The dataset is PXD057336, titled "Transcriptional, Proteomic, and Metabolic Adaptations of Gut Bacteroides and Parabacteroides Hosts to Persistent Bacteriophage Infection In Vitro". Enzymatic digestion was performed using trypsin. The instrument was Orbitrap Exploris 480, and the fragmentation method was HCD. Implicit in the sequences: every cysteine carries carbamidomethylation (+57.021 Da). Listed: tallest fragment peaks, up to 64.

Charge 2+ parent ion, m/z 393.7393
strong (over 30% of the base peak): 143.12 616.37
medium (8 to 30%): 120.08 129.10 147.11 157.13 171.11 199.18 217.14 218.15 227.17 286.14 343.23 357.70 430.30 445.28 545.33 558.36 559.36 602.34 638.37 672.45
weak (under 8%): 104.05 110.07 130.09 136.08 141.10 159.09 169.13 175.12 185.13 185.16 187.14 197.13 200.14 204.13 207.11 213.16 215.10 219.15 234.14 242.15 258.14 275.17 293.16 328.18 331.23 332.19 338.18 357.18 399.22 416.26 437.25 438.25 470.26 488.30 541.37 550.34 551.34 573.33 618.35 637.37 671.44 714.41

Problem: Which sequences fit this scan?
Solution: GLADVLAK, probability 0.99

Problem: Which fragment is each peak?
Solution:
- y1-H2O, 129.10
- y1-NH3, 130.09
- a2, 143.12
- y1, 147.11
- internal-LA-CO, 157.13
- b2, 171.11
- internal-LA, 185.13
- internal-VL-CO, 185.16
- y2-H2O, 200.14
- internal-VL, 213.16
- internal-DV, 215.10
- y2, 218.15
- b3, 242.15
- internal-ADV, 286.14
- internal-DVL, 328.18
- y3, 331.23
- b4, 357.18
- internal-LADV, 399.22
- y4, 430.30
- y5, 545.33
- y6, 616.37

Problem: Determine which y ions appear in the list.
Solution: y1, y2, y3, y4, y5 and y6.

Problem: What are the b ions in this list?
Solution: b2, b3 and b4.